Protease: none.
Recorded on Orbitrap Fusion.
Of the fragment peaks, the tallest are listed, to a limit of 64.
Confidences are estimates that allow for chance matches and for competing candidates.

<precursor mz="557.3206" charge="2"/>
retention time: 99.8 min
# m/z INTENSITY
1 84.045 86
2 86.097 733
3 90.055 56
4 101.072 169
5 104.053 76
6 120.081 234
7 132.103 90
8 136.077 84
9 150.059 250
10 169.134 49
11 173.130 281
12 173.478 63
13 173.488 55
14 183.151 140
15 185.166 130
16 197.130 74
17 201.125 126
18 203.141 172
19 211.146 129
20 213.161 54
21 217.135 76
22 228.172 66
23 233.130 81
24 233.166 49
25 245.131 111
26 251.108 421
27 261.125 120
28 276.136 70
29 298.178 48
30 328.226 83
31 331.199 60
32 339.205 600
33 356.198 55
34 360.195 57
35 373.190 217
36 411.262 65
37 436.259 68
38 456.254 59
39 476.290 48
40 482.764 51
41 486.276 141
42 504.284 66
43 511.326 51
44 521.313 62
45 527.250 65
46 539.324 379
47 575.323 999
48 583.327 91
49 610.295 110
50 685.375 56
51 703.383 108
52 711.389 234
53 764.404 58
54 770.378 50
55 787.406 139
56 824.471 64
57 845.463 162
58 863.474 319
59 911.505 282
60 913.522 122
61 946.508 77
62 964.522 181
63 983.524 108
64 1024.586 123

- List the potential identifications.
  - SLPLQPFQLA - 0.99

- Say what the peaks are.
  y1 (90.055); y2 (203.141); y3 (331.199); y5 (575.323); y6 (703.383); y8 (913.522); b2 (201.125); b3 (298.178); b4 (411.262); b5 (539.324); b8 (911.505); b9 (1024.586); b5-H2O (521.313); a2 (173.130); a5 (511.326); int LP-CO (183.151); int LP (211.146); int PF-CO (217.135); int PF (245.131); int FQ (276.136); int PLQ (339.205); int QPF (373.190); int PLQP (436.259); int LQPF (486.276); int PLQPF (583.327); int PLQPFQ (711.389); imm. Q-NH3 (84.045); imm. L/I (86.097); imm. Q (101.072); imm. F (120.081)

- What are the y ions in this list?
  y1, y2, y3, y5, y6 and y8.

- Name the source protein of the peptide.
  Mitotic deacetylase-associated SANT domain protein (MIDEAS, Q6PJG2), residues 211 to 220.